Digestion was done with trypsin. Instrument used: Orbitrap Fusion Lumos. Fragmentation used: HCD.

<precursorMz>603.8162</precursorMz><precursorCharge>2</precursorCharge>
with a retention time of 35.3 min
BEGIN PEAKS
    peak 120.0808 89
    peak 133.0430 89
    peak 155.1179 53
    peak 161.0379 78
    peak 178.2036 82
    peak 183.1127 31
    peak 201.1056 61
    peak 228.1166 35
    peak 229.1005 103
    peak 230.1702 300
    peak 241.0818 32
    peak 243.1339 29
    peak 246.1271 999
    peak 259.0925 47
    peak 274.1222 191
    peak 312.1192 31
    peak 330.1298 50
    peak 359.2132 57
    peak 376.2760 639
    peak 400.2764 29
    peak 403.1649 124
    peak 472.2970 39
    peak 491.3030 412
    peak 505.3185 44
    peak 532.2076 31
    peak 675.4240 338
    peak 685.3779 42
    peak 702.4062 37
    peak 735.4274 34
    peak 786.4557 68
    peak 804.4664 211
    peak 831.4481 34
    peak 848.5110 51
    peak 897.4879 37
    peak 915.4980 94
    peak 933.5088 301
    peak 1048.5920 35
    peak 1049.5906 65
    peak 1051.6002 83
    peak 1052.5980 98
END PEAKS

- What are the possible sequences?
  C(cam)IEEAIDK(tmt)
Confidence: 99%
Other candidates: -

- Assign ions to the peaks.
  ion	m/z
a2	246.1271
y1	376.2760
y2	491.3030
y4	675.4240
y6	933.5088
whole tag	230.1702
y5	804.4664
b2	274.1222
b3	403.1649
y6-H2O	915.4980
a1	133.0430
y5-H2O	786.4557
int EEA	330.1298
int EE	259.0925
int EE-H2O	241.0818
int EEA-H2O	312.1192
b4	532.2076
int IE	243.1339

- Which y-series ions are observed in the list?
  y1, y2, y4, y5 and y6.

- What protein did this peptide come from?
  Glutamine synthetase (Glul, P15105), residues 269 to 276 (other genes whose proteins hold it: 1).

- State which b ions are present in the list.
  b2, b3 and b4.

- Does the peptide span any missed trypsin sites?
  Missed sites: 0.